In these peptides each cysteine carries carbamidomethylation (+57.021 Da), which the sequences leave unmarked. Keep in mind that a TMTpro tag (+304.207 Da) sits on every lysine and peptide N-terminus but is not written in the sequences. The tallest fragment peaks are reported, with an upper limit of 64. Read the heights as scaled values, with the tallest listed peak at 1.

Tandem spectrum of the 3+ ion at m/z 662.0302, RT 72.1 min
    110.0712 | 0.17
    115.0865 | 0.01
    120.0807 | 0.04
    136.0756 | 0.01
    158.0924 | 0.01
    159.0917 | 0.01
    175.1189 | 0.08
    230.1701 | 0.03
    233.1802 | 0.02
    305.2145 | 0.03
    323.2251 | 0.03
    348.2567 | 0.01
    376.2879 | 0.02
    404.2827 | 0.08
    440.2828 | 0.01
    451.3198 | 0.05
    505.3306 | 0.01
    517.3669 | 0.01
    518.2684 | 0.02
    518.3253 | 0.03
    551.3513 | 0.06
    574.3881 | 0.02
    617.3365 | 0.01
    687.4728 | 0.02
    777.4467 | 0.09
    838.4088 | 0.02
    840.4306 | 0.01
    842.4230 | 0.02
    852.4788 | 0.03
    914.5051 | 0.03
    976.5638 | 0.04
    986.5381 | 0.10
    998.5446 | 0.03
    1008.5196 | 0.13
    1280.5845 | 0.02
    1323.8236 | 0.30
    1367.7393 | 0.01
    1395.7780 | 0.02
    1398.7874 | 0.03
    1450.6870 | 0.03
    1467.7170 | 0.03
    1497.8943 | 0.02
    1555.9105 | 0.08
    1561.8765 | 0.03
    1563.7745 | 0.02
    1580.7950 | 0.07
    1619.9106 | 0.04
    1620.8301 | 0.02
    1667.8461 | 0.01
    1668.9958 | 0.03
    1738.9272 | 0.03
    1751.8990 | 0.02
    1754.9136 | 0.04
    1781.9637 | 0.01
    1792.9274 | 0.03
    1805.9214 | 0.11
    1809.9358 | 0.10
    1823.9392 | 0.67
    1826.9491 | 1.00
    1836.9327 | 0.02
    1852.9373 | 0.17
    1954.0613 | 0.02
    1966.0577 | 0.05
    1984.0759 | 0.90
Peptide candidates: {"VIGLSSDLQQVGGASAR with a sodium ion in place of a proton (+21.982 Da); the site is not settled": 0.40, "something unlisted": 0.60}
Neutral mass: 1983.069 Da
Annotation:
y1-NH3	158.09
y1	175.12
cleaved tag	305.21
a1	376.29
b1	404.28
b2	517.37
y6	518.27
b3	574.39
y7	617.34
b4	687.47
y10	986.54
b7	998.54
y13-NH3	1280.58
b10	1367.74
y15-NH3	1450.69
y15	1467.72
y16-NH3	1563.77
y16	1580.80
b15	1738.93
b16-NH3	1792.93
p	1984.08

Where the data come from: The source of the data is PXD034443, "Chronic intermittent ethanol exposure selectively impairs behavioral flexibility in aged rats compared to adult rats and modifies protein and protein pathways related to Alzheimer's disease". Source organism: Rattus norvegicus. Experimental condition: material: hippocampus; time: aged (70 weeks old at start); tmt mix: ethanol gavage and water gavage rats; fraction: 8. Digested with trypsin. MS instrument: Q Exactive HF.